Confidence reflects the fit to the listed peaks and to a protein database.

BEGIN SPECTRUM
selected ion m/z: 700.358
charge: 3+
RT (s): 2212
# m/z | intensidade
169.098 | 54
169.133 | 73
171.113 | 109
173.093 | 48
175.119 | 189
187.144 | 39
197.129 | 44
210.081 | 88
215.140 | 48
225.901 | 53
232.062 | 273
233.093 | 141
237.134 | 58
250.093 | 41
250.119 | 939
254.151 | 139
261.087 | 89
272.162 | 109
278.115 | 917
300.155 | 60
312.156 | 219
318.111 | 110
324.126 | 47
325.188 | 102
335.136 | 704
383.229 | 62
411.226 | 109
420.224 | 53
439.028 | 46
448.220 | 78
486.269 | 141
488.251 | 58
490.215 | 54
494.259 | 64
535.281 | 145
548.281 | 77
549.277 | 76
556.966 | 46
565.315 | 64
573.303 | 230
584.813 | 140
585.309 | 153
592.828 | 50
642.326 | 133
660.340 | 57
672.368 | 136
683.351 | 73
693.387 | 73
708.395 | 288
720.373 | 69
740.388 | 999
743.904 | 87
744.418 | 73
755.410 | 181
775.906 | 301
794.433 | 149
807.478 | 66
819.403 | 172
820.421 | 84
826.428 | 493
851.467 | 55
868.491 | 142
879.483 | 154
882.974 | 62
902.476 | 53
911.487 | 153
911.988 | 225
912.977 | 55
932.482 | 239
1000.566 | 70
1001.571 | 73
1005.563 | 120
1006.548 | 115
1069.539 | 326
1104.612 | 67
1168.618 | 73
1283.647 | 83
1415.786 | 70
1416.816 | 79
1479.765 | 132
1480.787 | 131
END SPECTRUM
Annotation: 175.119 is y1+ +R | 486.269 is y4+ +PVD | 573.303 is y5+ +S | 672.368 is y6+ +V | 819.403 is y7+ +M[+15.9949] | 932.482 is y8+ +L | 1069.539 is y9+ +H | 535.281 is y9++ | 1168.618 is y10+ +V | 584.813 is y10++ | 1283.647 is y11+ +D | 642.326 is y11++ | 1479.765 is y13+ +PV | 740.388 is y13++ | 775.906 is y14++ +A | 826.428 is y15++ +T | 882.974 is y16++ +I | 911.487 is y17++ +G | 278.115 is b2+ +NY | 335.136 is b3+ +G | 448.220 is b4+ +I | 755.410 is y7-CH4SO+ | 868.491 is y8-CH4SO+ | 1104.612 is y10-CH4SO+ | 683.351 is y12-NH3++ | 743.904 is y14-CH4SO++ | 794.433 is y15-CH4SO++ | 879.483 is y17-CH4SO++ | 902.476 is y17-H2O++ | 261.087 is b2-NH3+ | 318.111 is b3-NH3+ | 250.119 is a2+ | 420.224 is a4+ | 169.098 is int AP | 169.133 is int PV-CO | 171.113 is int GI | 173.093 is int TA | 187.144 is int IT-CO | 197.129 is int PV | 215.140 is int IT | 237.134 is int VH | 254.151 is int GIT-H2O | 272.162 is int GIT | 312.156 is int PVD | 383.229 is int ITAP | 411.226 is int PVDV | 548.281 is int PVDVH | 911.988 is y17++ iso1
Interpretation: NYGITAPVDVHLM[+15.9949]VSPVDR - 0.99
Monoisotopic mass: 2098.0517 Da | Intensity explained: 76% | Bond coverage: 14 of 18 | Measured neutral mass: 2098.052 Da | Stretches of unproven order: N1-Y2, P7-V8, P16-D18

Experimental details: The digestion used trypsin. Recorded with HCD fragmentation (instrument: Q Exactive HF).